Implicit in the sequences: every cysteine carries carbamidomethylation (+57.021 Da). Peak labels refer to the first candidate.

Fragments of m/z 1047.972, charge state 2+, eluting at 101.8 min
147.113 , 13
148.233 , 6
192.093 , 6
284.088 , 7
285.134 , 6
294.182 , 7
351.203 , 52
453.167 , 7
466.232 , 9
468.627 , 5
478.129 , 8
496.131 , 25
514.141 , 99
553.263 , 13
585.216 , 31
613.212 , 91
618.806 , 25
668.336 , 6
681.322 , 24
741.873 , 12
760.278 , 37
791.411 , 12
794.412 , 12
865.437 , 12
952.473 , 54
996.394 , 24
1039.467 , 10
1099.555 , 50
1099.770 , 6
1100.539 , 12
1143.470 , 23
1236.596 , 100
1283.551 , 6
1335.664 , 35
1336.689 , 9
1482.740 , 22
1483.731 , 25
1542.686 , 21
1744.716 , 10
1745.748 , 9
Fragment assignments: 147.113 y1+ +K, 294.182 y2+ +F, 351.203 y3+ +G, 466.232 y4+ +D, 553.263 y5+ +S, 681.322 y6+ +Q, 794.412 y7+ +I, 865.437 y8+ +A, 952.473 y9+ +S, 1099.555 y10+ +F, 1236.596 y11+ +H, 618.806 y11++, 1335.664 y12+ +V, 668.336 y12++, 1482.740 y13+ +F, 741.873 y13++, 791.411 y14++ +V, 284.088 b3+ +EN[Ammonia-loss]G, 514.141 b5+ +DD, 613.212 b6+ +V, 760.278 b7+ +F, 996.394 b9+ +VH, 1143.470 b10+ +F, 1542.686 b14+, 1744.716 b16+ +SD, 496.131 b5-H2O+, 1283.551 b12-H2O+, 585.216 a6+, 1039.467 parent-NH3++, 285.134 internal HF, 1483.731 y13+ iso1
Suggested sequence: EN[Ammonia-loss]GDDVFVHFSAIQSDGFK
Probability: 0.70
Other contenders: anything else 0.30

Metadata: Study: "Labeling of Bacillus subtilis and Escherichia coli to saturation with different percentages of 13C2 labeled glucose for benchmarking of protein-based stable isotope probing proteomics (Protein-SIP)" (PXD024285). The study's record names Escherichia coli and Bacillus subtilis subsp. subtilis 6051-HGW. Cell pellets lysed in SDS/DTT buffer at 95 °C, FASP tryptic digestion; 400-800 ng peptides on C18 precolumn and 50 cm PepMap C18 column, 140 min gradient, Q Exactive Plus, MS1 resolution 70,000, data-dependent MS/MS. The sample: strain: ATCC 6051; material: cells; medium: Bacillus minimal medium with glucose; treatment: glucose-2-13C labeling; dose: 0% 13C2 glucose (natural abundance). Digestion enzyme: trypsin. Recorded with HCD fragmentation (instrument: Q Exactive Plus).